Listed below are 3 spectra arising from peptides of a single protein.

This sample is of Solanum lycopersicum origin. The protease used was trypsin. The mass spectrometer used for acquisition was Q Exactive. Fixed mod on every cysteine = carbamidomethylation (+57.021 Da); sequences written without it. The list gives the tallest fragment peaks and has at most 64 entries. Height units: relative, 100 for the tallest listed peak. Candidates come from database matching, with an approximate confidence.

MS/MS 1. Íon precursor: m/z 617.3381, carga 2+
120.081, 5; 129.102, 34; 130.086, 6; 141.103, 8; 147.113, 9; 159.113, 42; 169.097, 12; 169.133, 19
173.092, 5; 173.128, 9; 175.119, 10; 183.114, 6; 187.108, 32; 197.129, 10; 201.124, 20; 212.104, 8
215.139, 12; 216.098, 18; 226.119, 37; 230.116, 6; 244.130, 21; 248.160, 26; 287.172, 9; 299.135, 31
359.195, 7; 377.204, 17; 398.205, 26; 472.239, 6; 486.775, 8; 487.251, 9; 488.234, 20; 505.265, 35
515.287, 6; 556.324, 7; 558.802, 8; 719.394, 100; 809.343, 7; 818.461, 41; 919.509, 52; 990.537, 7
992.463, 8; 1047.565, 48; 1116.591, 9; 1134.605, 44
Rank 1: VSGATVTIQETK
Confidence: 0.99
Peaks accounted for:
120.081, 5 [n/a]; 129.102, 34 [y1-H2O]; 130.086, 6 [y1-NH3]; 141.103, 8 [n/a]; 147.113, 9 [y1]; 159.113, 42 [a2]; 169.097, 12 [b2-H2O]; 169.133, 19 [n/a]
173.092, 5 [int(AT)]; 173.128, 9 [int(TV-CO)]; 175.119, 10 [n/a]; 183.114, 6 [int(TV-H2O)]; 187.108, 32 [b2]; 197.129, 10 [int(TI-H2O)]; 201.124, 20 [int(TV)]; 212.104, 8 [int(GAT-H2O)]
215.139, 12 [int(TI)]; 216.098, 18 [int(SGA)]; 226.119, 37 [b3-H2O]; 230.116, 6 [int(GAT)]; 244.130, 21 [b3]; 248.160, 26 [y2]; 287.172, 9 [n/a]; 299.135, 31 [n/a]
359.195, 7 [y3-H2O]; 377.204, 17 [y3]; 398.205, 26 [b5-H2O]; 472.239, 6 [int(TIQE)]; 486.775, 8 [y9-H2O 2+]; 487.251, 9 [y4-H2O]; 488.234, 20 [y4-NH3]; 505.265, 35 [y4]
515.287, 6 [b6]; 556.324, 7 [n/a]; 558.802, 8 [y11-H2O 2+]; 719.394, 100 [y6]; 809.343, 7 [n/a]; 818.461, 41 [y7]; 919.509, 52 [y8]; 990.537, 7 [y9]
992.463, 8 [n/a]; 1047.565, 48 [y10]; 1116.591, 9 [y11-H2O]; 1134.605, 44 [y11]

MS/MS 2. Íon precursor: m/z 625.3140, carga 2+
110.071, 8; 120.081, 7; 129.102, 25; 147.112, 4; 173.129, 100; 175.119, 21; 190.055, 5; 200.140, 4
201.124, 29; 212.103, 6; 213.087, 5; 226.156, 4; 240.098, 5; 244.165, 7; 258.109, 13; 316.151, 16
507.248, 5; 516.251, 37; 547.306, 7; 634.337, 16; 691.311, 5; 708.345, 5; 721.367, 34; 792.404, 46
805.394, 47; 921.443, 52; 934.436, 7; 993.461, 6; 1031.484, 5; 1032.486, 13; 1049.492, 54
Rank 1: SIQEASSCIVR
Confidence: 0.99
Peaks accounted for:
110.071, 8 [n/a]; 120.081, 7 [n/a]; 129.102, 25 [n/a]; 147.112, 4 [n/a]; 173.129, 100 [a2]; 175.119, 21 [y1]; 190.055, 5 [n/a]; 200.140, 4 [n/a]
201.124, 29 [b2]; 212.103, 6 [n/a]; 213.087, 5 [n/a]; 226.156, 4 [n/a]; 240.098, 5 [int(QE-H2O)]; 244.165, 7 [n/a]; 258.109, 13 [int(QE)]; 316.151, 16 [n/a]
507.248, 5 [n/a]; 516.251, 37 [y9-H2O 2+]; 547.306, 7 [y4]; 634.337, 16 [y5]; 691.311, 5 [n/a]; 708.345, 5 [n/a]; 721.367, 34 [y6]; 792.404, 46 [y7]
805.394, 47 [n/a]; 921.443, 52 [y8]; 934.436, 7 [n/a]; 993.461, 6 [n/a]; 1031.484, 5 [y9-H2O]; 1032.486, 13 [y9-NH3]; 1049.492, 54 [y9]

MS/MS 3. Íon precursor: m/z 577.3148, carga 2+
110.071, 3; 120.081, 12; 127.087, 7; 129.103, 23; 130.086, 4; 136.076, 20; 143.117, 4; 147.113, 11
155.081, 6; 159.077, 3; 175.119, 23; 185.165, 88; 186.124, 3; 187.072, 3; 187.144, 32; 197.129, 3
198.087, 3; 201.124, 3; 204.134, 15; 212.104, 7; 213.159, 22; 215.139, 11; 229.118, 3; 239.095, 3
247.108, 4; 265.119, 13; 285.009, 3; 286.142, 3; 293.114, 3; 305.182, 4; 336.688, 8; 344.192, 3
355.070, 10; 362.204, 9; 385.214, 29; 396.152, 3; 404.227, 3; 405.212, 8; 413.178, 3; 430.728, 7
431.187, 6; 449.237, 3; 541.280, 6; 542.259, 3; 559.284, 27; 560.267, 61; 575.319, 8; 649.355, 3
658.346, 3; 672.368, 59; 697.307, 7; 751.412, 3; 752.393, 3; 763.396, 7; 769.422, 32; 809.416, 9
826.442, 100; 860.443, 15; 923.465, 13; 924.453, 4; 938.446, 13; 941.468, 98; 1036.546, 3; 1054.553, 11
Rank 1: VLDGPPGITER
Confidence: 0.99
Peaks accounted for:
110.071, 3 [n/a]; 120.081, 12 [n/a]; 127.087, 7 [int(GP-CO)]; 129.103, 23 [n/a]; 130.086, 4 [n/a]; 136.076, 20 [n/a]; 143.117, 4 [n/a]; 147.113, 11 [n/a]
155.081, 6 [int(GP)]; 159.077, 3 [n/a]; 175.119, 23 [y1]; 185.165, 88 [a2]; 186.124, 3 [n/a]; 187.072, 3 [n/a]; 187.144, 32 [int(IT-CO)]; 197.129, 3 [int(IT-H2O)]
198.087, 3 [n/a]; 201.124, 3 [int(LD-CO)]; 204.134, 15 [n/a]; 212.104, 7 [n/a]; 213.159, 22 [b2]; 215.139, 11 [int(IT)]; 229.118, 3 [int(LD)]; 239.095, 3 [n/a]
247.108, 4 [n/a]; 265.119, 13 [n/a]; 285.009, 3 [n/a]; 286.142, 3 [int(LDG)]; 293.114, 3 [n/a]; 305.182, 4 [n/a]; 336.688, 8 [y6 2+]; 344.192, 3 [n/a]
355.070, 10 [n/a]; 362.204, 9 [n/a]; 385.214, 29 [n/a]; 396.152, 3 [n/a]; 404.227, 3 [n/a]; 405.212, 8 [y3]; 413.178, 3 [n/a]; 430.728, 7 [n/a]
431.187, 6 [n/a]; 449.237, 3 [n/a]; 541.280, 6 [n/a]; 542.259, 3 [n/a]; 559.284, 27 [n/a]; 560.267, 61 [n/a]; 575.319, 8 [y5]; 649.355, 3 [n/a]
658.346, 3 [n/a]; 672.368, 59 [y6]; 697.307, 7 [n/a]; 751.412, 3 [y7-H2O]; 752.393, 3 [y7-NH3]; 763.396, 7 [n/a]; 769.422, 32 [y7]; 809.416, 9 [y8-NH3]
826.442, 100 [y8]; 860.443, 15 [n/a]; 923.465, 13 [y9-H2O]; 924.453, 4 [n/a]; 938.446, 13 [n/a]; 941.468, 98 [y9]; 1036.546, 3 [y10-H2O]; 1054.553, 11 [y10]

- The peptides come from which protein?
  K Homology domain-containing protein (A0A3Q7EN49).

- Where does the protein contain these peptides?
  VLDGPPGITER (700-710), SIQEASSCIVR (781-791), VSGATVTIQETK (987-998).

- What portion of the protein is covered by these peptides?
  The protein has 1081 residues and they cover 34 of them (3%).